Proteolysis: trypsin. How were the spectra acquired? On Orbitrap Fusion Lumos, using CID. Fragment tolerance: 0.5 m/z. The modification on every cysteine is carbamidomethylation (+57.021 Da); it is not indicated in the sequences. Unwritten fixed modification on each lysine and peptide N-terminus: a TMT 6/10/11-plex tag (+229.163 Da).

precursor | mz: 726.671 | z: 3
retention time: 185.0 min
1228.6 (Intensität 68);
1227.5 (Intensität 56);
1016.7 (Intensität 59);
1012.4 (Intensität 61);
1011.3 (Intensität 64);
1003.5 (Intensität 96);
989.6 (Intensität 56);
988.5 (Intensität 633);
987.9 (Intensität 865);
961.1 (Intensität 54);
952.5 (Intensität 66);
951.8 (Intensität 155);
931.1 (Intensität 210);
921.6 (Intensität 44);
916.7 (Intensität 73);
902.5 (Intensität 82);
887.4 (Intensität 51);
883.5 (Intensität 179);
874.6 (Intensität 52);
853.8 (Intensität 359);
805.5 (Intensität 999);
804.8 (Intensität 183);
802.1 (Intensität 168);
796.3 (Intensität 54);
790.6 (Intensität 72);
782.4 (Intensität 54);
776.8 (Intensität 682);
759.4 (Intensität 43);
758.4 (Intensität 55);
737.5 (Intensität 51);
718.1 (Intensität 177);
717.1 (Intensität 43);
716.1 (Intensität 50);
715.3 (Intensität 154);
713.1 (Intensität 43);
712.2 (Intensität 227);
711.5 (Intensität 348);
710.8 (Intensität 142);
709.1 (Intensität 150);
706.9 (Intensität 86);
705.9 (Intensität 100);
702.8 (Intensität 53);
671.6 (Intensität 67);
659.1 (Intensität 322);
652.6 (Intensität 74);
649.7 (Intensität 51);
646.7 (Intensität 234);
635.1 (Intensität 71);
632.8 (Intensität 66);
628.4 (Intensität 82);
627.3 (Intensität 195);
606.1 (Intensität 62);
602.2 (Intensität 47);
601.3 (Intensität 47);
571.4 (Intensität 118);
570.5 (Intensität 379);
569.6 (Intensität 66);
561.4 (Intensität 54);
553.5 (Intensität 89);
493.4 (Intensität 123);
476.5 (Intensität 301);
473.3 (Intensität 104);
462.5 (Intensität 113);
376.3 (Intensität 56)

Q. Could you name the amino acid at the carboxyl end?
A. Residue: tryptophan (W).

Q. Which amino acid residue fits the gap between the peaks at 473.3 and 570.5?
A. A residue mass of 97.1, that of proline (P), matches the observed gap of 97.2.

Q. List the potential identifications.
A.
  HGHFGWPGWEMGPPGNW, 99%

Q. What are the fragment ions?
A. 376.3 y3+; 473.3 y4+; 570.5 y5+; 627.3 y6+; 758.4 y7+; 887.4 y8+; 1227.5 y11+; 561.4 b3+; 951.8 b6+; 476.5 b6++; 553.5 b8++; 646.7 b9++; 710.8 b10++; 776.8 b11++; 804.8 b12++; 853.8 b13++; 987.9 b16++; 659.1 b16+++; 571.4 y5+ isotope; 628.4 y6+ isotope